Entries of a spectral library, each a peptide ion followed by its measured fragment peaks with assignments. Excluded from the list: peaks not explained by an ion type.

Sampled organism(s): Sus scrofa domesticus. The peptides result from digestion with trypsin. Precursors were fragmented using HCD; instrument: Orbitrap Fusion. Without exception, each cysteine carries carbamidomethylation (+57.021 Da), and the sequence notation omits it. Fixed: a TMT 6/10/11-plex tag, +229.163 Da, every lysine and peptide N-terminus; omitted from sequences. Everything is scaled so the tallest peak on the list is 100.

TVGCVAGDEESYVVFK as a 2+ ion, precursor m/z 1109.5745
120.081[8.5] "Imm-F"
136.075[7.7] "Imm-Y"
230.170[100.0] "cleaved tag"
331.217[10.7] "b1"
376.276[42.2] "y1"
430.286[14.0] "b2"
487.310[7.2] "b3"
523.345[15.4] "y2"
619.346[6.5] "a4"
622.412[15.7] "y3"
647.335[14.6] "b4"
746.406[8.0] "b5"
884.541[8.0] "y5"
Probability: 99%

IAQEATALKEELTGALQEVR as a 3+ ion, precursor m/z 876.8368
175.119[36.3] "y1"
230.170[100.0] "cleaved tag"
242.149[10.0] "internal GAL"
274.187[29.1] "y2"
315.259[18.3] "a1"
343.254[25.2] "b1"
414.291[19.1] "b2"
671.397[16.0] "b4"
692.932[9.9] "b9^2+"
757.450[11.3] "b10^2+"
772.428[9.7] "y7"
813.468[9.8] "b11-NH3^2+"
821.973[16.0] "b11^2+"
871.165[10.2] "prec-NH3^3+"
873.476[14.0] "y8"
986.559[9.1] "y9"
1143.622[9.9] "y19^2+"
1144.124[15.4] "y19^2+ 13C"
Probability: 98%

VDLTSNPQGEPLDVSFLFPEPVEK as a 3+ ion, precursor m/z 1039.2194
120.081[12.4] "Imm-F"
169.133[12.4] "internal PV-CO"
183.149[14.6] "internal PL-CO"
197.128[7.0] "internal PV"
199.108[5.5] "internal EP-CO"
211.144[7.9] "internal PL"
226.119[17.0] "internal PQ"
227.103[12.1] "internal EP"
230.170[45.4] "cleaved tag"
235.107[4.2] "internal SF"
283.140[4.5] "internal PQG"
284.124[4.9] "internal GEP"
326.171[55.7] "internal PLD"
348.192[4.6] "internal SFL"
351.224[20.6] "y4^2+"
376.276[46.9] "y1"
412.183[11.9] "internal PQGE"
425.239[10.9] "internal PLDV"
444.266[9.6] "b2"
505.319[29.0] "y2"
512.272[6.1] "internal PLDVS"
557.349[7.0] "b3"
604.386[7.0] "y3"
658.397[14.0] "b4"
701.439[78.2] "y4"
727.419[5.8] "b5-H2O"
745.428[12.2] "b5"
830.481[8.4] "y5"
831.479[12.8] "a6"
841.463[9.3] "b6-H2O"
859.471[61.9] "b6"
927.534[100.0] "y6"
1074.601[24.0] "y7"
1084.585[15.4] "b8"
1141.601[5.1] "b9"
1270.645[35.0] "b10"
Probability: 99%

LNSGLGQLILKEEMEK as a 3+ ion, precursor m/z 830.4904
230.170[100.0] "cleaved tag"
315.259[12.4] "a1"
343.254[22.2] "b1"
376.276[63.9] "y1"
457.297[12.4] "b2"
505.318[7.0] "y2"
601.351[9.8] "b4"
626.354[9.3] "y6^2+"
636.359[8.5] "y3"
682.894[5.3] "y7^2+"
714.434[9.3] "b5"
765.400[6.3] "y4"
798.516[6.8] "b11^2+"
824.486[6.6] "prec-H2O^3+"
824.819[15.0] "prec-NH3^3+"
888.521[7.0] "y11^2+"
894.443[11.8] "y5"
899.513[15.2] "b7"
1012.597[8.8] "b8"
1074.111[11.2] "y15^2+"
1251.701[4.7] "y6"
1364.785[5.8] "y7"
Probability: 99%